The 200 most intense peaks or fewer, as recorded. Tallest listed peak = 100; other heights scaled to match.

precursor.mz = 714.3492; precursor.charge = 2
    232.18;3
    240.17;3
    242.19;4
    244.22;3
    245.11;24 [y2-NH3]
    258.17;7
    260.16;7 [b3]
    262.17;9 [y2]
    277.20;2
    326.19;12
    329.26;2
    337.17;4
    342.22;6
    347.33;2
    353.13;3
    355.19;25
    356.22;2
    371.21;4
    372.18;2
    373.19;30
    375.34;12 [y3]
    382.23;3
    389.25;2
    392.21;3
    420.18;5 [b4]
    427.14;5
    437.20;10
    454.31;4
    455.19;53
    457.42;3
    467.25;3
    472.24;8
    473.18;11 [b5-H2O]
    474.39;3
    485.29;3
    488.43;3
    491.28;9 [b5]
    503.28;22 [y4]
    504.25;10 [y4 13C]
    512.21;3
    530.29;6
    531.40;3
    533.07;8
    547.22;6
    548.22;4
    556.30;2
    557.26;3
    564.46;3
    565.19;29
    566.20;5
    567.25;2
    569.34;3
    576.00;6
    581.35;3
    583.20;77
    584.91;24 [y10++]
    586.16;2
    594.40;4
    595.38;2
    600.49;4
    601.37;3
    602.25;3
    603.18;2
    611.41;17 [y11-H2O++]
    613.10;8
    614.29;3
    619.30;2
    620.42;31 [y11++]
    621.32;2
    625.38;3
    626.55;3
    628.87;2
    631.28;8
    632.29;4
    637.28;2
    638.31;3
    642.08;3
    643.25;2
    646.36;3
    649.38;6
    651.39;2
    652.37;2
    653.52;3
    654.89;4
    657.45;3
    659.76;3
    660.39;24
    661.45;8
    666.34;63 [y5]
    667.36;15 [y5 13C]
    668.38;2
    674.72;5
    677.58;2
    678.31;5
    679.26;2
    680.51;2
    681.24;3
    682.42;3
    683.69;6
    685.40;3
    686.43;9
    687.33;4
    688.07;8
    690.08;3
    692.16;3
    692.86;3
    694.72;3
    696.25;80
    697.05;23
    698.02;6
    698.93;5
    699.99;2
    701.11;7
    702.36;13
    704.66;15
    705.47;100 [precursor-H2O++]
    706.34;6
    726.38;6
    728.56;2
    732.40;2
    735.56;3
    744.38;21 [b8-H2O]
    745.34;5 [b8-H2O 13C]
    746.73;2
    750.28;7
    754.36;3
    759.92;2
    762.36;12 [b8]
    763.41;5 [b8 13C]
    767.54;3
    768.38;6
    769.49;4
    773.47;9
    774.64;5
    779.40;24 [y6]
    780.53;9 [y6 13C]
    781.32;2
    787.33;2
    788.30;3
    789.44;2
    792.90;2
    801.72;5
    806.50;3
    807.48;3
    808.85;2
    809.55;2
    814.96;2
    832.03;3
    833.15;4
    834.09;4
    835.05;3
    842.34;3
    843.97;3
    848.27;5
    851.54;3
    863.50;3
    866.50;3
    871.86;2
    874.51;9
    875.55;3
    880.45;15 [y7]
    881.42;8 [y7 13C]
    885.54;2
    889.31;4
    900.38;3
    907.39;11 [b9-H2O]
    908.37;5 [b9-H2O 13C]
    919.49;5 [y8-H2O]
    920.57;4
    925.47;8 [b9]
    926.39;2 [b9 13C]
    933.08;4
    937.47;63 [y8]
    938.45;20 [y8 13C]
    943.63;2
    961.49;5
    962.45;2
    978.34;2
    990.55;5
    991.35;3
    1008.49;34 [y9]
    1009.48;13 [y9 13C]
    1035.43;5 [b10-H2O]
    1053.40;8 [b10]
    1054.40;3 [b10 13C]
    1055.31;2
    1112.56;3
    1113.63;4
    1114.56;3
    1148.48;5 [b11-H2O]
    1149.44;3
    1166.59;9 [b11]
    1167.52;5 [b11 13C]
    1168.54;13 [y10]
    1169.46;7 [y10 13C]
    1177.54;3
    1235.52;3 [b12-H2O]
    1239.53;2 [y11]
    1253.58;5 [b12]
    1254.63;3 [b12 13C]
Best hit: TSAC[Carbamidomethyl]AGTLYQLSR - 99%
Precursor mass error: -2.5 ppm | Intensity explained: 43% | Bond coverage: 11 of 12 | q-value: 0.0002 | Protein match: Glutathione S-transferase 3, mitochondrial (A0A8W8KKF6) | Position in protein: 89-101 | Species: Magallana gigas | Neutral mass: 1426.684 Da | Order not shown by the fragments: T1-S2

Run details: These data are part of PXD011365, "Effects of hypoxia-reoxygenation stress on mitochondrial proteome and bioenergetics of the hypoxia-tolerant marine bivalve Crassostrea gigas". The specimen is from Magallana gigas. The sample was digested using trypsin. Fragment m/z values are accurate only to about 0.5.